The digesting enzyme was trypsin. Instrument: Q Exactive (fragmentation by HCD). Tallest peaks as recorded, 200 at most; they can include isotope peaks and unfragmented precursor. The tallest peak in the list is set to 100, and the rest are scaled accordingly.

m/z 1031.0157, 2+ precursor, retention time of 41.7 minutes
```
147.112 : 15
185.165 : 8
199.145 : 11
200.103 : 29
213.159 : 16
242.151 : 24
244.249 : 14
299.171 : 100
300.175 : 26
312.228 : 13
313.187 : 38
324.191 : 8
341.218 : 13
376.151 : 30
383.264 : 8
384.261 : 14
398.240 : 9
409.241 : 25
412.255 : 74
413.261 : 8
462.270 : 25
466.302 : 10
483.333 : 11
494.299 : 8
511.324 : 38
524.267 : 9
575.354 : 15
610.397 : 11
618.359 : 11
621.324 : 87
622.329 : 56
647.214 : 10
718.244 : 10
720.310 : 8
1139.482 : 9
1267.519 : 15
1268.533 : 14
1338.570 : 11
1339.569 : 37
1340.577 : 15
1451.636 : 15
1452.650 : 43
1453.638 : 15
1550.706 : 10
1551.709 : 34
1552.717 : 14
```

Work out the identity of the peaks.
147.11 → y1 +K
409.24 → y3 +YV
524.27 → y4 +D
621.32 → y5 +P
1267.52 → y10
1338.57 → y11 +A
1451.64 → y12 +L
1550.71 → y13 +V
299.17 → b3 +VAQ
412.26 → b4 +L
511.32 → b5 +V
610.40 → b6 +V
494.30 → b5-17
384.26 → a4
185.17 → internal LV-28
199.15 → internal VV
200.10 → internal AQ
213.16 → internal LV
242.15 → internal QL
312.23 → internal LVV
313.19 → internal AQL
341.22 → internal QLV
376.15 → internal PDY
383.26 → internal VVLA
300.18 → b3 isotope
413.26 → b4 isotope
622.33 → y5 isotope
1268.53 → y10 isotope

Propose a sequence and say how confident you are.
VAQLVVLAEDC[+57.0215]NQPDYVK
Assignment confidence: confident

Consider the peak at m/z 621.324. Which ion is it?
Peak at m/z 621.324, assigned y5: the last 5 residues (PDYVK), charge 1+.

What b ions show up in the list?
b3, b4, b5 and b6.